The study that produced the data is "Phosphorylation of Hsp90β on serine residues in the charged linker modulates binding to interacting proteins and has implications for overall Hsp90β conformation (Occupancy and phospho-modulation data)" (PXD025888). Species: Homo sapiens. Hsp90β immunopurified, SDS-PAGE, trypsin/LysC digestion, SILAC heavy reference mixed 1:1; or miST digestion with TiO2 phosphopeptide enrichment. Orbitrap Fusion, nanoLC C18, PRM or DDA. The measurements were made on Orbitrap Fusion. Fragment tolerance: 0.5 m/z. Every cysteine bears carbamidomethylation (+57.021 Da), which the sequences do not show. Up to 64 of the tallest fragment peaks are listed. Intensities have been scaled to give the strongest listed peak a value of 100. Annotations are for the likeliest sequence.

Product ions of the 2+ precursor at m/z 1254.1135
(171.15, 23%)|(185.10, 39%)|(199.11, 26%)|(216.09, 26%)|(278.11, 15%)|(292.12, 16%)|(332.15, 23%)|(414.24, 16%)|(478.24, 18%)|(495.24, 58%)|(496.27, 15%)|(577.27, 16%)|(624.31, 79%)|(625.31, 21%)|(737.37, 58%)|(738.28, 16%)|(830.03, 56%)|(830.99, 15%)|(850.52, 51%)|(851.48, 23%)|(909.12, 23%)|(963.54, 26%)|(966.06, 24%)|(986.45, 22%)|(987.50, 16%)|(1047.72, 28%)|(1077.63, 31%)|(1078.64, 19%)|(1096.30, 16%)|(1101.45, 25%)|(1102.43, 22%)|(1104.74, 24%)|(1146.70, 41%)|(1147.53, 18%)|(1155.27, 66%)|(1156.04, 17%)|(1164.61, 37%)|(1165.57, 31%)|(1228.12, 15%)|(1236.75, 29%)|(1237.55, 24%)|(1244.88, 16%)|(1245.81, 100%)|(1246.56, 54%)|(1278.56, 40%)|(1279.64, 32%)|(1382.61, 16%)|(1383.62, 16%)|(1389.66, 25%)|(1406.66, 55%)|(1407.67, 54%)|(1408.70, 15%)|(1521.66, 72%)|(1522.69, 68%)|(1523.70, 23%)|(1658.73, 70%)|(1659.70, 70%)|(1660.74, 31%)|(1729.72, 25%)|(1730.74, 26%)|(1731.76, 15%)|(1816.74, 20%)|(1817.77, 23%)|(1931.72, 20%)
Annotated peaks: 185.10: y1 +R(+10.01); 332.15: y2 +F; 495.24: y3 +Y; 624.31: y4 +E; 737.37: y5 +I; 850.52: y6 +L; 963.54: y7 +L; 1077.63: y8 +N; 1164.61: y9 +S; 1278.56: y10 +N; 1406.66: y11 +Q; 1521.66: y12 +D; 1658.73: y13 +H; 830.03: y13(2+); 1729.72: y14 +A; 1816.74: y15 +S; 909.12: y15(2+); 966.06: y16(2+) +N; 1047.72: y17(2+) +Y; 1104.74: y18(2+) +N; 1155.27: y19(2+) +T; 199.11: b2 +VV; 414.24: b4 +TN; 577.27: b5 +Y; 986.45: b9; 1101.45: b10 +D; 478.24: y3-NH3; 1389.66: y11-NH3; 171.15: a2; 496.27: y3 iso1; 625.31: y4 iso1; 738.28: y5 iso1; 851.48: y6 iso1; 987.50: b9 iso1; 1078.64: y8 iso1; 1102.43: b10 iso1; 1165.57: y9 iso1; 1279.64: y10 iso1; 1407.67: y11 iso1; 1522.69: y12 iso1; 1659.70: y13 iso1; 1730.74: y14 iso1; 1817.77: y15 iso1
Best candidate: VVTNYNSAHDQNSNLLIEYFR(+10.01) 99%
PTMs: a heavy SILAC label on R21; Molecular formula: C104[13C]6H165N27[15N]4O36; Calculated monoisotopic mass: 2506.2116 Da; Explained intensity: 74%; Bond coverage: 19 of 20; Source protein: Protein-glutamine gamma-glutamyltransferase 2 (TGM2, P21980); Organism: Homo sapiens